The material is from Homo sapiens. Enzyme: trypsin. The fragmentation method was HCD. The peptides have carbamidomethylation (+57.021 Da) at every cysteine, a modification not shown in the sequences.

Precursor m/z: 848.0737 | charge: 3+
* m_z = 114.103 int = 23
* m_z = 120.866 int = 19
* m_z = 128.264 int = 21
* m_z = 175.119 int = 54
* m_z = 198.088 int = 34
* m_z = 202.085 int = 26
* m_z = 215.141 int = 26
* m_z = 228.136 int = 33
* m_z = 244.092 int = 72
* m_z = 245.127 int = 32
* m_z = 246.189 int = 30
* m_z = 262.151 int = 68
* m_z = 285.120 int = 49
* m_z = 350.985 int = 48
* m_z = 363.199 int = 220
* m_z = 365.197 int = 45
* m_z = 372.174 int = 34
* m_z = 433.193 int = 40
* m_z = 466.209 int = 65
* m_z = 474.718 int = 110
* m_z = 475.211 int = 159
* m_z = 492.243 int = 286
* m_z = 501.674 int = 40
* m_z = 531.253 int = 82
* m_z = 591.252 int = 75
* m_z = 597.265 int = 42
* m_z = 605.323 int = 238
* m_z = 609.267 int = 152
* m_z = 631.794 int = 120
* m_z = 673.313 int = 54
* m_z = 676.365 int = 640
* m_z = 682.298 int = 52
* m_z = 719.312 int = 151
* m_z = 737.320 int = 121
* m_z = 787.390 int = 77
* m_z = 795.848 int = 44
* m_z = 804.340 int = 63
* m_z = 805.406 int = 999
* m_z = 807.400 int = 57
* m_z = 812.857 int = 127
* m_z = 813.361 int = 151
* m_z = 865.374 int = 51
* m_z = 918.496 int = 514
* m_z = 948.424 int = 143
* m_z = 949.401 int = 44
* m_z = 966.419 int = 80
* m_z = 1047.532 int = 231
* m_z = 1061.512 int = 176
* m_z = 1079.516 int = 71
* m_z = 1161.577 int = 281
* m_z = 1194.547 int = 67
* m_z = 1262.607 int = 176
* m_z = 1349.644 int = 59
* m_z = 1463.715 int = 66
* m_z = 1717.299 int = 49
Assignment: ENQ[Deamidated]HVQQTLNSTNEIEALETSR
P(correct): 80%
Alternatives: EN[Deamidated]QHVQQTLNSTNEIEALETSR (20%)
Same sequence; the site is what is uncertain.
Protein: F-box only protein 5 (FBXO5, Q9UKT4)
Position in protein: 119-140
Ions assigned (best match): y1 175.12, internal TL 215.14, internal VQ 228.14, b2 244.09, y2-NH3 245.13, y2 262.15, y3 363.20, internal EIE 372.17, b7^2 433.19, b8-H2O^2 474.72, y4-NH3 475.21, y4 492.24, b9-H2O^2 531.25, b5-H2O 591.25, y5 605.32, b5 609.27, b11-H2O^2 631.79, y6 676.37, b6-H2O 719.31, b6 737.32, y7-H2O 787.39, b14-NH3^2 804.34, y7 805.41, b14^2 812.86, b14^2 isotope 813.36, b7 865.37, y8 918.50, b8-H2O 948.42, b8-NH3 949.40, b8 966.42, y9 1047.53, b9-H2O 1061.51, b9 1079.52, y10 1161.58, y11 1262.61, y12 1349.64, y13 1463.72